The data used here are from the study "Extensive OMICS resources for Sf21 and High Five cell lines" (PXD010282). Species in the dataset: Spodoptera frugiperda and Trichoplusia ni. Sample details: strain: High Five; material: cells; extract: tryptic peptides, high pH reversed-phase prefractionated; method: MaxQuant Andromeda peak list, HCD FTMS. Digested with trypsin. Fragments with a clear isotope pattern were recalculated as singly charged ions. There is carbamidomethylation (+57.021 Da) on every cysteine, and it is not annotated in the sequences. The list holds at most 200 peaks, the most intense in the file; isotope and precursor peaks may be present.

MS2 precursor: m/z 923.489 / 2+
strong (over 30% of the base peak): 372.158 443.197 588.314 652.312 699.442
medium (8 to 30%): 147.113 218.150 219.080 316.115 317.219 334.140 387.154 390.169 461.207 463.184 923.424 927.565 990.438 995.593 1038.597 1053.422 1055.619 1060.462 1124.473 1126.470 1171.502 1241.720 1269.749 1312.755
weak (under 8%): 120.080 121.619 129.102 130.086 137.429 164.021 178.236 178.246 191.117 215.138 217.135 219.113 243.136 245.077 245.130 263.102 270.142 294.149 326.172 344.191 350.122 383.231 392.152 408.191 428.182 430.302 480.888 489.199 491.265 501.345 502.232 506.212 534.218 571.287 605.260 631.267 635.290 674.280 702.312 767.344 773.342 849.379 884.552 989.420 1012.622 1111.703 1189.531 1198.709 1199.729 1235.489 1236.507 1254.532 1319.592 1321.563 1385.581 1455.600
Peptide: AFDEAASVQGK(carb)PTAIVAK
Confidence: fairly confident, 90%
Elemental formula: C81H132N22O27
Calculated monoisotopic mass: 1844.9632 Da
Explained intensity: 26%
Backbone bonds with an ion: 13 of 17
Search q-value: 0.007
Species: Trichoplusia ni
Precursor neutral mass: 1844.963 Da
Order taken from the database: A1-F2, S7-V8, G10-K11, P12-T13
Annotated peaks:
120.080 immonium F
129.102 y1-H2O
130.086 y1-NH3
147.113 y1
191.117 a2
218.150 y2
219.113 b2
316.115 int(DEA)
317.219 y3
334.140 b3
383.231 int(PTAI)
387.154 int(DEAA)
430.302 y4
463.184 b4
501.345 y5
534.218 b5
605.260 b6
674.280 b7-H2O
699.442 y7
773.342 b8-H2O
927.565 y9
1038.597 y10-NH3
1055.619 y10
1241.720 y12
1312.755 y13